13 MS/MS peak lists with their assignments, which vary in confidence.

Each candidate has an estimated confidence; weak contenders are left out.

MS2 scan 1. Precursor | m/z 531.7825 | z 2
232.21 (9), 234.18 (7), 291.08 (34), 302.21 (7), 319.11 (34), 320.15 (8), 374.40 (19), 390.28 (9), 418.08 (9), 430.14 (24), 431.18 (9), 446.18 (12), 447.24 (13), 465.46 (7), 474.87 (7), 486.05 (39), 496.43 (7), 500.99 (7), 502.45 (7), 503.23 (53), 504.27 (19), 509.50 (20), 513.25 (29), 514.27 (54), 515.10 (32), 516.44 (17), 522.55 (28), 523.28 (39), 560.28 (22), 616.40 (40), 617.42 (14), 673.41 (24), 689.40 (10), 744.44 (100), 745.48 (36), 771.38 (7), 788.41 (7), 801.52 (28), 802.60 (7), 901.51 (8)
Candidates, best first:
1. (+57.02)-NFQIEVQK, 45%
Assigned peaks:
232.21 9 unassigned
234.18 7 unassigned
291.08 34 a2
302.21 7 b2-NH3
319.11 34 b2
320.15 8 unassigned
374.40 19 y3
390.28 9 unassigned
418.08 9 unassigned
430.14 24 b3-NH3
431.18 9 b3-NH3 iso1
446.18 12 y7 2+
447.24 13 b3
465.46 7 unassigned
474.87 7 unassigned
486.05 39 unassigned
496.43 7 unassigned
500.99 7 unassigned
502.45 7 unassigned
503.23 53 y4
504.27 19 y4 iso1
509.50 20 unassigned
513.25 29 unassigned
514.27 54 unassigned
515.10 32 unassigned
516.44 17 unassigned
522.55 28 unassigned
523.28 39 unassigned
560.28 22 b4
616.40 40 y5
617.42 14 y5 iso1
673.41 24 unassigned
689.40 10 b5
744.44 100 y6
745.48 36 y6 iso1
771.38 7 b6-NH3
788.41 7 b6
801.52 28 unassigned
802.60 7 unassigned
901.51 8 unassigned

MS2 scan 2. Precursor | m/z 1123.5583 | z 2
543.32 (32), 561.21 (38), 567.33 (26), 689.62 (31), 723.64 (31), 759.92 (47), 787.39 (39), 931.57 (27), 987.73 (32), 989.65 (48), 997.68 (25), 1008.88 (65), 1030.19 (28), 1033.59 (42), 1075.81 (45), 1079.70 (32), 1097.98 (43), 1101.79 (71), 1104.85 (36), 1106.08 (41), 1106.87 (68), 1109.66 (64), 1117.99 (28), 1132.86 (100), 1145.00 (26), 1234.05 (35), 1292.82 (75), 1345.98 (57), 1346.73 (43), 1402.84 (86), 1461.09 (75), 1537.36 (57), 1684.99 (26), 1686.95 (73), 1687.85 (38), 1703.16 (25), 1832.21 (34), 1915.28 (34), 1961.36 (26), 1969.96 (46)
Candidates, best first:
1. RQEENELGFLEIVEPEGTR via the M+1 peak, 80%
Assigned peaks:
543.32 32 b4
561.21 38 unassigned
567.33 26 unassigned
689.62 31 unassigned
723.64 31 unassigned
759.92 47 unassigned
787.39 39 y7
931.57 27 unassigned
987.73 32 unassigned
989.65 48 unassigned
997.68 25 unassigned
1008.88 65 unassigned
1030.19 28 unassigned
1033.59 42 unassigned
1075.81 45 unassigned
1079.70 32 unassigned
1097.98 43 unassigned
1101.79 71 unassigned
1104.85 36 unassigned
1106.08 41 unassigned
1106.87 68 unassigned
1109.66 64 unassigned
1117.99 28 unassigned
1132.86 100 unassigned
1145.00 26 unassigned
1234.05 35 unassigned
1292.82 75 unassigned
1345.98 57 unassigned
1346.73 43 y12
1402.84 86 unassigned
1461.09 75 unassigned
1537.36 57 unassigned
1684.99 26 y15-H2O
1686.95 73 b14
1687.85 38 b14 iso1
1703.16 25 y15
1832.21 34 y16
1915.28 34 unassigned
1961.36 26 y17
1969.96 46 b17

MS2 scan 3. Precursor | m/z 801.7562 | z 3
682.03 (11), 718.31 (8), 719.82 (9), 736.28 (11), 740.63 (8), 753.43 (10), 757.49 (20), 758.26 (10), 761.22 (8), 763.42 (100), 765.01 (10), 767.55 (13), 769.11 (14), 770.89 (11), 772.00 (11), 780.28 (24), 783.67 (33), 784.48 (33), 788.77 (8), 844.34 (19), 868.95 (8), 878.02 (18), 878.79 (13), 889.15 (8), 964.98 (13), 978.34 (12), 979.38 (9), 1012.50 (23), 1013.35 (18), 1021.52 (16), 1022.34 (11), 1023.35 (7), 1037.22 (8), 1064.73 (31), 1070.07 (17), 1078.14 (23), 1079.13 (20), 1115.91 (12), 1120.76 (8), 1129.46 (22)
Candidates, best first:
1. DTVQREDSLSRPQLESLSITK via the M+1 peak, 80%
Assigned peaks:
682.03 11 unassigned
718.31 8 unassigned
719.82 9 unassigned
736.28 11 unassigned
740.63 8 unassigned
753.43 10 unassigned
757.49 20 unassigned
758.26 10 unassigned
761.22 8 unassigned
763.42 100 y20 3+
765.01 10 unassigned
767.55 13 unassigned
769.11 14 unassigned
770.89 11 unassigned
772.00 11 unassigned
780.28 24 y14 2+
783.67 33 unassigned
784.48 33 unassigned
788.77 8 unassigned
844.34 19 b7
868.95 8 b15-H2O 2+
878.02 18 b15 2+
878.79 13 unassigned
889.15 8 unassigned
964.98 13 unassigned
978.34 12 b17 2+
979.38 9 unassigned
1012.50 23 unassigned
1013.35 18 unassigned
1021.52 16 b18 2+
1022.34 11 unassigned
1023.35 7 unassigned
1037.22 8 unassigned
1064.73 31 unassigned
1070.07 17 unassigned
1078.14 23 b19 2+
1079.13 20 unassigned
1115.91 12 unassigned
1120.76 8 unassigned
1129.46 22 unassigned

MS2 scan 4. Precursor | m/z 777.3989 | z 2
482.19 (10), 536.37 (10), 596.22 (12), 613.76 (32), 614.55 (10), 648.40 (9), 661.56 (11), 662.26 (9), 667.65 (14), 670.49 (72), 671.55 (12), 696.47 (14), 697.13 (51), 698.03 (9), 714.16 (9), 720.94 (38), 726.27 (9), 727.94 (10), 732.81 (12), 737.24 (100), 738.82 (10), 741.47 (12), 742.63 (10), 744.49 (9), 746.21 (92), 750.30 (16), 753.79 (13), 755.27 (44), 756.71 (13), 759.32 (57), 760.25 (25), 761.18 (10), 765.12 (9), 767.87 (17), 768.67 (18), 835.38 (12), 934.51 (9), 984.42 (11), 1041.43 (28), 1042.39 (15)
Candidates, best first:
1. ITIGQGSTEK(+57.02)GYSR, 60%
2. ITIGQGSTE(+57.02)KGYSR, 10%
Same sequence; the site is what is uncertain.
Assigned peaks for the first candidate:
482.19 10 y4
536.37 10 unassigned
596.22 12 unassigned
613.76 32 y11 2+
614.55 10 unassigned
648.40 9 unassigned
661.56 11 unassigned
662.26 9 unassigned
667.65 14 unassigned
670.49 72 y12 2+
671.55 12 unassigned
696.47 14 unassigned
697.13 51 unassigned
698.03 9 unassigned
714.16 9 unassigned
720.94 38 y13 2+
726.27 9 unassigned
727.94 10 unassigned
732.81 12 unassigned
737.24 100 unassigned
738.82 10 unassigned
741.47 12 unassigned
742.63 10 unassigned
744.49 9 unassigned
746.21 92 unassigned
750.30 16 unassigned
753.79 13 unassigned
755.27 44 unassigned
756.71 13 unassigned
759.32 57 unassigned
760.25 25 unassigned
761.18 10 unassigned
765.12 9 unassigned
767.87 17 unassigned
768.67 18 prec-H2O 2+
835.38 12 unassigned
934.51 9 unassigned
984.42 11 y8
1041.43 28 y9
1042.39 15 y9 iso1

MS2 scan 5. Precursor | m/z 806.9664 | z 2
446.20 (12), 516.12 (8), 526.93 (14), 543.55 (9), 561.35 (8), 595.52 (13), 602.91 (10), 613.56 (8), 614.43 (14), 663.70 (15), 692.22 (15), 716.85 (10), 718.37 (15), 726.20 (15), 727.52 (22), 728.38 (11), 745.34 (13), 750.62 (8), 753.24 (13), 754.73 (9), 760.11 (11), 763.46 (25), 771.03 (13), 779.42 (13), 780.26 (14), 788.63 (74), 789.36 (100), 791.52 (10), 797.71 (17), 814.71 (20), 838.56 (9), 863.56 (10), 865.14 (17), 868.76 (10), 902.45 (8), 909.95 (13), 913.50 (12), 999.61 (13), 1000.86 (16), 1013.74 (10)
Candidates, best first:
1. (+57.02)-LIAEESVSLLAAALR, 25%
2. LIAEE(+57.02)SVSLLAAALR, 10%
3. LIAE(+57.02)ESVSLLAAALR, 5%
Same sequence; the site is what is uncertain.
Assigned peaks for the first candidate:
446.20 12 unassigned
516.12 8 unassigned
526.93 14 unassigned
543.55 9 unassigned
561.35 8 unassigned
595.52 13 unassigned
602.91 10 unassigned
613.56 8 b5
614.43 14 y6
663.70 15 unassigned
692.22 15 unassigned
716.85 10 unassigned
718.37 15 unassigned
726.20 15 unassigned
727.52 22 y7
728.38 11 y7 iso1
745.34 13 unassigned
750.62 8 unassigned
753.24 13 unassigned
754.73 9 unassigned
760.11 11 unassigned
763.46 25 unassigned
771.03 13 unassigned
779.42 13 unassigned
780.26 14 unassigned
788.63 74 unassigned
789.36 100 unassigned
791.52 10 unassigned
797.71 17 unassigned
814.71 20 y8
838.56 9 unassigned
863.56 10 unassigned
865.14 17 unassigned
868.76 10 unassigned
902.45 8 unassigned
909.95 13 unassigned
913.50 12 y9
999.61 13 b9
1000.86 16 y10
1013.74 10 unassigned

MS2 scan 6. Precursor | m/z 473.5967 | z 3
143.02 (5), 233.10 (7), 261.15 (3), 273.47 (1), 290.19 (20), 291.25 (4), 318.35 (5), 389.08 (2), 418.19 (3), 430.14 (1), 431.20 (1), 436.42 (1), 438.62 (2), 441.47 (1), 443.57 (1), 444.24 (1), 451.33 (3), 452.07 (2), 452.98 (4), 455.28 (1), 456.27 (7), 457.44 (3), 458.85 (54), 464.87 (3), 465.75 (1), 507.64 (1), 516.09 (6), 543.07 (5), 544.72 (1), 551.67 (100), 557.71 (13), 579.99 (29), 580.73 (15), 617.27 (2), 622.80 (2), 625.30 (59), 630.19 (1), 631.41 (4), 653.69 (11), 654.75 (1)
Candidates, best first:
1. (+57.02)-LFAEKINKNER, 65%
Assigned peaks:
143.02 5 a1
233.10 7 unassigned
261.15 3 unassigned
273.47 1 unassigned
290.19 20 a2
291.25 4 unassigned
318.35 5 b2
389.08 2 unassigned
418.19 3 y3
430.14 1 unassigned
431.20 1 unassigned
436.42 1 unassigned
438.62 2 unassigned
441.47 1 unassigned
443.57 1 unassigned
444.24 1 unassigned
451.33 3 y7 2+
452.07 2 unassigned
452.98 4 unassigned
455.28 1 unassigned
456.27 7 unassigned
457.44 3 unassigned
458.85 54 unassigned
464.87 3 unassigned
465.75 1 unassigned
507.64 1 unassigned
516.09 6 y8 2+
543.07 5 unassigned
544.72 1 unassigned
551.67 100 y9 2+
557.71 13 unassigned
579.99 29 unassigned
580.73 15 unassigned
617.27 2 unassigned
622.80 2 unassigned
625.30 59 y10 2+
630.19 1 unassigned
631.41 4 unassigned
653.69 11 unassigned
654.75 1 unassigned

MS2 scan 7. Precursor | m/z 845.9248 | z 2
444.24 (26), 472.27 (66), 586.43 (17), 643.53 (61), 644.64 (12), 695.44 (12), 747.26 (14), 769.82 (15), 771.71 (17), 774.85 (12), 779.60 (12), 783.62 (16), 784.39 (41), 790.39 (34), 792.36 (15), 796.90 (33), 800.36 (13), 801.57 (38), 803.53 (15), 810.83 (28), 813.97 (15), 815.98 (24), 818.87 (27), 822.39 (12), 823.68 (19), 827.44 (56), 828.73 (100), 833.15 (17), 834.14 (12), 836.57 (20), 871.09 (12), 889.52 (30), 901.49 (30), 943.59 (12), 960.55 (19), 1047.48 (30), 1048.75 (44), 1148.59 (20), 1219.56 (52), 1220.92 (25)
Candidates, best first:
1. (+57.02)-VTADVTSAVM(+15.99)GNPVTR, 70%
Assigned peaks:
444.24 26 b4
472.27 66 y4
586.43 17 y5
643.53 61 y6
644.64 12 y6 iso1
695.44 12 unassigned
747.26 14 unassigned
769.82 15 unassigned
771.71 17 unassigned
774.85 12 unassigned
779.60 12 unassigned
783.62 16 unassigned
784.39 41 b8-H2O
790.39 34 y7
792.36 15 unassigned
796.90 33 unassigned
800.36 13 unassigned
801.57 38 unassigned
803.53 15 unassigned
810.83 28 unassigned
813.97 15 unassigned
815.98 24 unassigned
818.87 27 unassigned
822.39 12 unassigned
823.68 19 unassigned
827.44 56 unassigned
828.73 100 unassigned
833.15 17 unassigned
834.14 12 unassigned
836.57 20 unassigned
871.09 12 unassigned
889.52 30 y8
901.49 30 b9
943.59 12 unassigned
960.55 19 y9
1047.48 30 y10
1048.75 44 unassigned
1148.59 20 y11
1219.56 52 b12
1220.92 25 unassigned

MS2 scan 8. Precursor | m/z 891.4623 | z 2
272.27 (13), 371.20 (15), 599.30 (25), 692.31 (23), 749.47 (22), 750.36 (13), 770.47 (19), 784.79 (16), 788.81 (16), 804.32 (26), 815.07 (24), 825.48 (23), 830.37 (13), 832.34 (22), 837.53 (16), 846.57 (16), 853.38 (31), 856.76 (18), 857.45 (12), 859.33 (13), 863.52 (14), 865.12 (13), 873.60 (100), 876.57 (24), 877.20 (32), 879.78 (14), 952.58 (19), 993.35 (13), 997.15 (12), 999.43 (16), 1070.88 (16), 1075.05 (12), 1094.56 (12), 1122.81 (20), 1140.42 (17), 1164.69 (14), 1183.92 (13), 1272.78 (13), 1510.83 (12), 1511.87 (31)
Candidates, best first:
1. (+57.02)-LDWGNEQLGLDLVPR, 25%
Assigned peaks:
272.27 13 y2
371.20 15 y3
599.30 25 y5
692.31 23 unassigned
749.47 22 unassigned
750.36 13 unassigned
770.47 19 unassigned
784.79 16 unassigned
788.81 16 unassigned
804.32 26 unassigned
815.07 24 unassigned
825.48 23 unassigned
830.37 13 unassigned
832.34 22 unassigned
837.53 16 unassigned
846.57 16 unassigned
853.38 31 unassigned
856.76 18 unassigned
857.45 12 unassigned
859.33 13 unassigned
863.52 14 unassigned
865.12 13 unassigned
873.60 100 unassigned
876.57 24 unassigned
877.20 32 unassigned
879.78 14 unassigned
952.58 19 unassigned
993.35 13 unassigned
997.15 12 unassigned
999.43 16 unassigned
1070.88 16 unassigned
1075.05 12 unassigned
1094.56 12 unassigned
1122.81 20 unassigned
1140.42 17 unassigned
1164.69 14 unassigned
1183.92 13 unassigned
1272.78 13 unassigned
1510.83 12 b13
1511.87 31 unassigned

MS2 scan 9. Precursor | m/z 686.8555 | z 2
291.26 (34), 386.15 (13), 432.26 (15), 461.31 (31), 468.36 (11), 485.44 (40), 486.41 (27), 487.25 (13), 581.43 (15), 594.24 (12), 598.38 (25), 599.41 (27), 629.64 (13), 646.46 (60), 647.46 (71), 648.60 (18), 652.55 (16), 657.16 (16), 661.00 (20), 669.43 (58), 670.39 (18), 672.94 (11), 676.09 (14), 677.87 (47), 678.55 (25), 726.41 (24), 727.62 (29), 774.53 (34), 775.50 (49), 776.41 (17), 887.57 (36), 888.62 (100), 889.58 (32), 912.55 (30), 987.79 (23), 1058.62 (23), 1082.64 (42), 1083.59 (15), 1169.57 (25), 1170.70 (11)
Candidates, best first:
1. NAEAVLQGQ(+0.98)GLSGK, 65%
2. NAEAVLQ(+0.98)GQGLSGK, 35%
Same sequence; the site is what is uncertain.
Assigned peaks for the first candidate:
291.26 34 y3
386.15 13 b4
432.26 15 unassigned
461.31 31 y5
468.36 11 b5-NH3
485.44 40 b5
486.41 27 unassigned
487.25 13 unassigned
581.43 15 b6-NH3
594.24 12 unassigned
598.38 25 b6
599.41 27 unassigned
629.64 13 unassigned
646.46 60 unassigned
647.46 71 y7
648.60 18 y7 iso1
652.55 16 unassigned
657.16 16 unassigned
661.00 20 unassigned
669.43 58 unassigned
670.39 18 unassigned
672.94 11 unassigned
676.09 14 unassigned
677.87 47 prec-H2O 2+
678.55 25 unassigned
726.41 24 b7
727.62 29 unassigned
774.53 34 unassigned
775.50 49 y8
776.41 17 y8 iso1
887.57 36 unassigned
888.62 100 y9
889.58 32 y9 iso1
912.55 30 b9
987.79 23 y10
1058.62 23 y11
1082.64 42 b11
1083.59 15 b11 iso1
1169.57 25 b12
1170.70 11 b12 iso1

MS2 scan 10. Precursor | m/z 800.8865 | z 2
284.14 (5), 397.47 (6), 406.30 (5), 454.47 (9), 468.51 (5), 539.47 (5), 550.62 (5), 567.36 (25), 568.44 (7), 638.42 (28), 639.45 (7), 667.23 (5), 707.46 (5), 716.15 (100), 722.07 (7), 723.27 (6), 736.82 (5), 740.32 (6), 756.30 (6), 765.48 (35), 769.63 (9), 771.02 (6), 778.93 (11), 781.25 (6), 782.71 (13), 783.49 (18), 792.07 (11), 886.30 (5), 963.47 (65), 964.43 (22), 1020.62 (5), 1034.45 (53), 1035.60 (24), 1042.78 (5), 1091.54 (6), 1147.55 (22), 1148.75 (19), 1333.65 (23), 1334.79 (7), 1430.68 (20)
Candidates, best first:
1. (+57.02)-IPWIAPEC(+57.02)VEDSK, 80%
Assigned peaks:
284.14 5 unassigned
397.47 6 unassigned
406.30 5 unassigned
454.47 9 b3
468.51 5 unassigned
539.47 5 a4
550.62 5 unassigned
567.36 25 b4
568.44 7 b4 iso1
638.42 28 b5
639.45 7 b5 iso1
667.23 5 y11 2+
707.46 5 unassigned
716.15 100 y12 2+
722.07 7 unassigned
723.27 6 unassigned
736.82 5 unassigned
740.32 6 unassigned
756.30 6 unassigned
765.48 35 unassigned
769.63 9 unassigned
771.02 6 unassigned
778.93 11 unassigned
781.25 6 unassigned
782.71 13 unassigned
783.49 18 unassigned
792.07 11 prec-H2O 2+
886.30 5 unassigned
963.47 65 y8
964.43 22 y8 iso1
1020.62 5 unassigned
1034.45 53 y9
1035.60 24 y9 iso1
1042.78 5 unassigned
1091.54 6 unassigned
1147.55 22 y10
1148.75 19 unassigned
1333.65 23 y11
1334.79 7 y11 iso1
1430.68 20 y12

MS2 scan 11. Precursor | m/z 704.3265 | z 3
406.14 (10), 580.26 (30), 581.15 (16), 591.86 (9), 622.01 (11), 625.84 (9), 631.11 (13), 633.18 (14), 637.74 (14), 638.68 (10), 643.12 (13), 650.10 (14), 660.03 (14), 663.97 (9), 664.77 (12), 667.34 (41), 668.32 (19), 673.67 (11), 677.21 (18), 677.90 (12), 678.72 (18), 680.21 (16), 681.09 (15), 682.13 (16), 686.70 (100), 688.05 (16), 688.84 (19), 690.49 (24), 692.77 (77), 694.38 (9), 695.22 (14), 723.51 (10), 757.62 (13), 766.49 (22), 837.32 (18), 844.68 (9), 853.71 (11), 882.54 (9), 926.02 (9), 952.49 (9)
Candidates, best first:
1. KPSLNSEAASSSDGLSC(+71.04)GSSR, 40%
Assigned peaks:
406.14 10 y4
580.26 30 y5
581.15 16 unassigned
591.86 9 unassigned
622.01 11 unassigned
625.84 9 unassigned
631.11 13 unassigned
633.18 14 unassigned
637.74 14 b13 2+
638.68 10 unassigned
643.12 13 y13 2+
650.10 14 unassigned
660.03 14 unassigned
663.97 9 unassigned
664.77 12 unassigned
667.34 41 y6
668.32 19 y6 iso1
673.67 11 unassigned
677.21 18 unassigned
677.90 12 unassigned
678.72 18 unassigned
680.21 16 unassigned
681.09 15 unassigned
682.13 16 unassigned
686.70 100 unassigned
688.05 16 unassigned
688.84 19 unassigned
690.49 24 unassigned
692.77 77 unassigned
694.38 9 unassigned
695.22 14 unassigned
723.51 10 unassigned
757.62 13 unassigned
766.49 22 b16 2+
837.32 18 y8
844.68 9 unassigned
853.71 11 b17 2+
882.54 9 unassigned
926.02 9 unassigned
952.49 9 y9

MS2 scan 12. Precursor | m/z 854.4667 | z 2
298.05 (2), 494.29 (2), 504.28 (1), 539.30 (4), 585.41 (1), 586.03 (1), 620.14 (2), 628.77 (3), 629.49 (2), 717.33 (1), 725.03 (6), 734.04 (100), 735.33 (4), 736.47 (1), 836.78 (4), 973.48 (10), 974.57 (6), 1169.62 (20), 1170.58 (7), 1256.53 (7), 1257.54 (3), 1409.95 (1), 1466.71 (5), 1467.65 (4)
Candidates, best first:
1. LQPLSPVPSD(+57.02)IEISR, 35%
Assigned peaks:
298.05 2 unassigned
494.29 2 unassigned
504.28 1 y4
539.30 4 b5
585.41 1 unassigned
586.03 1 unassigned
620.14 2 unassigned
628.77 3 y11 2+
629.49 2 unassigned
717.33 1 b7-H2O
725.03 6 y13-H2O 2+
734.04 100 y13 2+
735.33 4 b7
736.47 1 b7 iso1
836.78 4 unassigned
973.48 10 y8
974.57 6 y8 iso1
1169.62 20 y10
1170.58 7 y10 iso1
1256.53 7 y11
1257.54 3 y11 iso1
1409.95 1 unassigned
1466.71 5 y13
1467.65 4 y13 iso1

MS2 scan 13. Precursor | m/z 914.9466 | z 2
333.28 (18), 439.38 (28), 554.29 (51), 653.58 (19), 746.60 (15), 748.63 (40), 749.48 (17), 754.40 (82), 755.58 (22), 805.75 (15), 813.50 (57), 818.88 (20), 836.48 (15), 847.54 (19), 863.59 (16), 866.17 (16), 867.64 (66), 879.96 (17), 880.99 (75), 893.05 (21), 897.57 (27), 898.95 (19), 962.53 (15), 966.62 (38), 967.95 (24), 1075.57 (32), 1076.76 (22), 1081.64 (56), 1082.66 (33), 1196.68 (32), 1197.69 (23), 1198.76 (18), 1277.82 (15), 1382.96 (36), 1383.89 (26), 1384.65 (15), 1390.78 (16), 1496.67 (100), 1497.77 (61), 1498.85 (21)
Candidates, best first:
1. (+57.02)-FKNWDDVLTVDYTR, 65%
2. FK(+57.02)NWDDVLTVDYTR, 10%
Same sequence; the site is what is uncertain.
Assigned peaks for the first candidate:
333.28 18 b2
439.38 28 y3
554.29 51 y4
653.58 19 y5
746.60 15 unassigned
748.63 40 b5
749.48 17 b5 iso1
754.40 82 y6
755.58 22 y6 iso1
805.75 15 unassigned
813.50 57 unassigned
818.88 20 unassigned
836.48 15 unassigned
847.54 19 unassigned
863.59 16 b6
866.17 16 unassigned
867.64 66 y7
879.96 17 unassigned
880.99 75 unassigned
893.05 21 unassigned
897.57 27 unassigned
898.95 19 unassigned
962.53 15 b7
966.62 38 y8
967.95 24 unassigned
1075.57 32 b8
1076.76 22 b8 iso1
1081.64 56 y9
1082.66 33 y9 iso1
1196.68 32 y10
1197.69 23 y10 iso1
1198.76 18 unassigned
1277.82 15 unassigned
1382.96 36 y11
1383.89 26 y11 iso1
1384.65 15 unassigned
1390.78 16 b11
1496.67 100 y12
1497.77 61 y12 iso1
1498.85 21 unassigned

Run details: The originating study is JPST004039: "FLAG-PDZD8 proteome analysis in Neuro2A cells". Biological source: Mus musculus. The study identifies proteins that associate with PDZD8 in mouse Neuro2A cells. FLAG-PDZD8 complexes were immunopurified from cells stably expressing FLAG-PDZD8 or a control vector, separated by SDS-PAGE and analysed by shotgun proteomics, with proteins found in the control subtracted. The digesting enzyme was trypsin. Measurements were performed with LTQ Orbitrap as the instrument. Fragment masses are of low resolution, good to about 0.5 m/z.